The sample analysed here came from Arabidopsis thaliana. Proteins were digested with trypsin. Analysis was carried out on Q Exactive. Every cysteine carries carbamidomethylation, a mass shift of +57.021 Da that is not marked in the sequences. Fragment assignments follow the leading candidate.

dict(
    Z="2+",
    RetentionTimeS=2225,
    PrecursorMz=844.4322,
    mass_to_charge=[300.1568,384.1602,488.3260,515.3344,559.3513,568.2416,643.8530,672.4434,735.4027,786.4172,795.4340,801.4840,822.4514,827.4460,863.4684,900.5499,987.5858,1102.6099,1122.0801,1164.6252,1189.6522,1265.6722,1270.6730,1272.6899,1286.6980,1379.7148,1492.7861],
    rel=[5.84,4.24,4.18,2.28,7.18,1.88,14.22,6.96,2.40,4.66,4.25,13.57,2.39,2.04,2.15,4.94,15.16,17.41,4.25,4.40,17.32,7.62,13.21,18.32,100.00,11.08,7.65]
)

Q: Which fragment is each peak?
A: 488.3260 y_4 | 559.3513 y_5 | 568.2416 b_6-H2O | 643.8530 y_12^2 | 672.4434 y_6 | 801.4840 y_7 | 900.5499 y_8 | 987.5858 y_9 | 1102.6099 y_10 | 1189.6522 y_11 | 1286.6980 y_12

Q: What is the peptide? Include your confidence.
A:
1) EGTNPSDSVELALSLR	99%
Probably mixed in: VPINTSTIQFADALAK, 2+, precursor 844.97. Ions: 735.4027 y_7 | 863.4684 y_8 | 1164.6252 y_11 | 1265.6722 y_12 | 1379.7148 y_13